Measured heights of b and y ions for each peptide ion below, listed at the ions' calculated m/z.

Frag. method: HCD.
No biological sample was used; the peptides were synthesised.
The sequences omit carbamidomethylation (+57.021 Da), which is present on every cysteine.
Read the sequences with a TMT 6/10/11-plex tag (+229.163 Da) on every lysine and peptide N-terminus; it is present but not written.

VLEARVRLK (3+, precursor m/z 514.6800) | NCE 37
323.234 | 300 <y3^2>
329.239 | 1899 <b1>
372.768 | 1100 <y4^2>
376.276 | 4500 <y1>
399.755 | 1200 <b5^2>
442.323 | 1600 <b2>
450.819 | 500 <y5^2>
486.337 | 10000 <y6^2>
489.360 | 2100 <y2>
527.340 | 1600 <b7^2>
550.859 | 400 <y7^2>
571.365 | 5098 <b3>
583.882 | 400 <b8^2>
607.401 | 2300 <y8^2>
642.402 | 600 <b4>
645.461 | 300 <y3>
798.503 | 300 <b5>

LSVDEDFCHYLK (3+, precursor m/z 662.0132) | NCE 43
343.254 | 2900 <b1>
376.276 | 8599 <y1>
395.245 | 1300 <y4^2>
430.286 | 3201 <b2>
475.260 | 200 <y5^2>
489.360 | 10000 <y2>
529.355 | 2500 <b3>
548.794 | 100 <y6^2>
644.382 | 6001 <b4>
652.423 | 7700 <y3>
666.808 | 200 <b9^2>
773.424 | 1801 <b5>
789.482 | 1500 <y4>
888.451 | 9702 <b6>
949.513 | 300 <y5>
1035.520 | 1801 <b7>
1096.581 | 100 <y6>
1195.550 | 1000 <b8>

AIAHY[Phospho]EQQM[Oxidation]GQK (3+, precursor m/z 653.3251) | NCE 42
301.207 | 2300 <b1>
311.697 | 6099 <b4^2>
376.276 | 3799 <y1>
414.291 | 3401 <b2>
433.212 | 3799 <b5^2>
485.328 | 10000 <b3>
497.733 | 3501 <b6^2>
504.334 | 1000 <y2>
561.356 | 4700 <y3>
561.763 | 1700 <b7^2>
622.387 | 3201 <b4>
625.792 | 300 <b8^2>
708.391 | 400 <y4>
865.417 | 500 <b5>
994.460 | 500 <b6>
1122.518 | 200 <b7>

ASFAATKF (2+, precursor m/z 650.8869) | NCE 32
301.207 | 6665 <b1>
388.239 | 5000 <b2>
523.344 | 3333 <y2>
535.308 | 5000 <b3>
568.347 | 8335 <b7^2>
606.345 | 6665 <b4>
624.392 | 5000 <y3>
677.382 | 5000 <b5>
695.429 | 6665 <y4>
766.466 | 6665 <y5>
778.430 | 3333 <b6>
913.534 | 5000 <y6>
1000.567 | 10000 <y7>

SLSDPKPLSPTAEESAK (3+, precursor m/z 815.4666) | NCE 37
317.202 | 1600 <b1>
376.276 | 1801 <y1>
430.286 | 1000 <b2>
447.313 | 1000 <y2>
517.318 | 900 <b3>
531.287 | 200 <y8^2>
534.345 | 1899 <y3>
543.832 | 2600 <b6^2>
592.358 | 300 <b7^2>
631.346 | 300 <y10^2>
632.345 | 10000 <b4>
648.900 | 1000 <b8^2>
663.387 | 1200 <y4>
679.872 | 100 <y11^2>
692.416 | 1000 <b9^2>
729.398 | 100 <b5>
791.466 | 200 <b11^2>
792.430 | 800 <y5>
826.985 | 100 <b12^2>
858.501 | 300 <y12^2>
863.467 | 800 <y6>
891.506 | 200 <b13^2>
907.027 | 2600 <y13^2>
956.027 | 200 <b14^2>
964.515 | 400 <y7>
999.543 | 100 <b15^2>
1061.568 | 1700 <y8>
1086.656 | 300 <b6>
1148.600 | 800 <y9>
1261.684 | 100 <y10>
1358.736 | 1400 <y11>

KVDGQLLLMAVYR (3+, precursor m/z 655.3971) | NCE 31
175.119 | 2400 <y1>
294.218 | 500 <b1^2>
343.752 | 800 <b2^2>
401.265 | 10000 <b3^2>
429.776 | 500 <b4^2>
437.251 | 200 <y3>
493.805 | 3999 <b5^2>
508.288 | 1000 <y4>
550.347 | 5000 <b6^2>
606.889 | 4500 <b7^2>
639.328 | 2000 <y5>
663.431 | 4099 <b8^2>
728.952 | 2400 <b9^2>
752.412 | 2400 <y6>
764.470 | 3301 <b10^2>
814.005 | 500 <b11^2>
865.496 | 2200 <y7>
895.536 | 1100 <b12^2>
978.581 | 1000 <y8>
986.604 | 300 <b5>
1163.661 | 3899 <y10>
1278.688 | 600 <y11>
1377.756 | 400 <y12>

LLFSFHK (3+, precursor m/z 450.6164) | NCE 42
257.171 | 5298 <y2^2>
330.705 | 300 <y3^2>
343.254 | 6099 <b1>
374.221 | 200 <y4^2>
376.276 | 10000 <y1>
456.338 | 7500 <b2>
513.335 | 3701 <y2>
603.407 | 4199 <b3>
660.403 | 700 <y3>
690.439 | 2500 <b4>
747.435 | 500 <y4>
837.507 | 300 <b5>
894.503 | 200 <y5>

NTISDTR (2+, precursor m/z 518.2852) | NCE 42
175.119 | 3201 <y1>
276.167 | 10000 <y2>
344.213 | 1200 <b1>
445.261 | 1300 <b2>
558.345 | 900 <b3>
645.377 | 600 <b4>
760.404 | 3000 <b5>
861.452 | 500 <b6>

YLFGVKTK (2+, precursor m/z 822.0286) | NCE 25
376.276 | 4600 <y1>
393.234 | 7798 <b1>
477.323 | 3601 <y2>
506.318 | 9199 <b2>
569.373 | 3301 <y6^2>
625.915 | 5098 <y7^2>
634.394 | 2700 <b7^2>
653.386 | 7300 <b3>
710.407 | 2500 <b4>
809.476 | 4900 <b5>
834.581 | 6401 <y3>
990.671 | 10000 <y5>
1137.740 | 7998 <y6>
1166.734 | 4099 <b6>
1250.824 | 7002 <y7>
1267.781 | 3401 <b7>

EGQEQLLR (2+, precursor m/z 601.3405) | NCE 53
175.119 | 10000 <y1>
288.203 | 1000 <y2>
359.213 | 3101 <b1>
401.287 | 500 <y3>
416.234 | 2900 <b2>
529.346 | 500 <y4>
544.293 | 4700 <b3>
658.388 | 100 <y5>
673.335 | 2600 <b4>
801.394 | 900 <b5>
843.468 | 300 <y7>

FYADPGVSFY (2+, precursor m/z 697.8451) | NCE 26
182.081 | 800 <y1>
329.150 | 2200 <y2>
377.239 | 100 <b1>
416.182 | 800 <y3>
540.302 | 200 <b2>
611.339 | 700 <b3>
669.324 | 1100 <y6>
726.366 | 10000 <b4>
823.419 | 200 <b5>
880.440 | 5298 <b6>
979.509 | 6001 <b7>
1066.541 | 3601 <b8>
1213.609 | 300 <b9>

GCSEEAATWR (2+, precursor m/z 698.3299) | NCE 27
175.119 | 10000 <y1>
287.192 | 1801 <b1>
361.198 | 1300 <y2>
447.222 | 2100 <b2>
462.246 | 1500 <y3>
604.320 | 8701 <y5>
663.297 | 4900 <b4>
733.363 | 4199 <y6>
792.340 | 8799 <b5>
863.377 | 2300 <b6>
934.414 | 4099 <b7>
949.437 | 1801 <y8>
1109.468 | 1000 <y9>
1221.541 | 1801 <b9>